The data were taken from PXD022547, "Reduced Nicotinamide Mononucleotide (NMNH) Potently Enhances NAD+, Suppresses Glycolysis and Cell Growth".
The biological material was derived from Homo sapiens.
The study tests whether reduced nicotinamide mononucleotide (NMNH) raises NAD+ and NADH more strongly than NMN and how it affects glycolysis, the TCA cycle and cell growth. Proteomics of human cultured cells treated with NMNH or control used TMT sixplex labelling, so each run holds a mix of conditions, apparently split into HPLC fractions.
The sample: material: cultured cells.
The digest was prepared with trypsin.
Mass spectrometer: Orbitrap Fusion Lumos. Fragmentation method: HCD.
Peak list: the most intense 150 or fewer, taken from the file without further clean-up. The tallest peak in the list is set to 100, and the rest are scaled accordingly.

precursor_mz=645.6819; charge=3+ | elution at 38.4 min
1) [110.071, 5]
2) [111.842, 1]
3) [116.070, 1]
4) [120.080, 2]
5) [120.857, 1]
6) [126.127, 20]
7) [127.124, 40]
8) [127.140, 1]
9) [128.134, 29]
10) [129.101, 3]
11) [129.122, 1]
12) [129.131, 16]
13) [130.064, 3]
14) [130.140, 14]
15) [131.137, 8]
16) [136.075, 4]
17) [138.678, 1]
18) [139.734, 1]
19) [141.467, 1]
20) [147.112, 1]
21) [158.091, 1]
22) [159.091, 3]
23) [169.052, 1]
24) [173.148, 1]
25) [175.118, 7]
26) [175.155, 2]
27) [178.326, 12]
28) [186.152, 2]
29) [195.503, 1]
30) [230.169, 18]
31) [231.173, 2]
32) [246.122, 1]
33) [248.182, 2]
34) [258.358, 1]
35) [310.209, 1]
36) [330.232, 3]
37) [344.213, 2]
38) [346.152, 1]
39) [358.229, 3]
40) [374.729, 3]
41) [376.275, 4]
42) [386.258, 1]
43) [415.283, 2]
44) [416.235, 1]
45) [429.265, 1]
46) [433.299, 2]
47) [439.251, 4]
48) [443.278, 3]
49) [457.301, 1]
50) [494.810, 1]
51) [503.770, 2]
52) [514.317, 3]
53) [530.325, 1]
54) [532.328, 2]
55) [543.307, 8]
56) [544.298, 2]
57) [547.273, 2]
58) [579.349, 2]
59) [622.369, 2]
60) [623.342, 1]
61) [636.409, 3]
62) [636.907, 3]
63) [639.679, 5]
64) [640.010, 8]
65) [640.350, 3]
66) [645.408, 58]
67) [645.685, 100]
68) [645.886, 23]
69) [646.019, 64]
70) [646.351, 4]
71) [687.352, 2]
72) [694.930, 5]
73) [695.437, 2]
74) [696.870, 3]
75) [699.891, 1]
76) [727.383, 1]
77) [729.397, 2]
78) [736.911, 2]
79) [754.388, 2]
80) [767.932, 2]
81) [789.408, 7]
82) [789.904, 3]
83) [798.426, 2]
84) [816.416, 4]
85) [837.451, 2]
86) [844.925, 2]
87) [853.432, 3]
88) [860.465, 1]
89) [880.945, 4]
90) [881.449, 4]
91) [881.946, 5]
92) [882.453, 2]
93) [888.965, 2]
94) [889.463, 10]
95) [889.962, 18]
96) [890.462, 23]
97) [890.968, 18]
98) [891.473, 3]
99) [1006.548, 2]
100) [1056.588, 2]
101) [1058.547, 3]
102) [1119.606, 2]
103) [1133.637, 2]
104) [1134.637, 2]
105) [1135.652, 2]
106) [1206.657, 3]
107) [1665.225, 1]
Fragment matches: 126.127 is reporter | 127.124 is reporter | 128.134 is reporter | 129.131 is reporter | 130.140 is reporter | 131.137 is reporter | 158.091 is y1-NH3 | 159.091 is immonium W | 175.118 is y1 | 230.169 is tag ion | 231.173 is tag ion M+1 | 310.209 is y3++ | 330.232 is a1 | 358.229 is b1 | 374.729 is y4++ | 429.265 is b2 | 439.251 is y5++ | 503.770 is y6++ | 543.307 is b3 | 639.679 is p-H2O+++ | 640.010 is p-NH3+++ | 640.350 is p-NH3+++ M+1 | 645.685 is p+++ | 646.019 is p+++ M+1 | 646.351 is p+++ M+2 | 696.870 is y9++ | 729.397 is b4 | 789.408 is y11++ | 789.904 is y11++ M+1 | 816.416 is b5 | 837.451 is b10++ | 860.465 is y5-NH3 | 1006.548 is y6 | 1058.547 is b7 | 1119.606 is y7 | 1206.657 is y8
Proposed peptides: {"(+229.16)-QANWSLEEEK(+229.16)SR": 0.99}
Calculated mass: 1934.0263 Da
Bonds covered: 11 of 11
Protein: Abscission/NoCut checkpoint regulator (ZFYVE19, Q96K21)
Protein positions: 296-307
Observed mass: 1934.024 Da
Order not fixed by the main ion series: none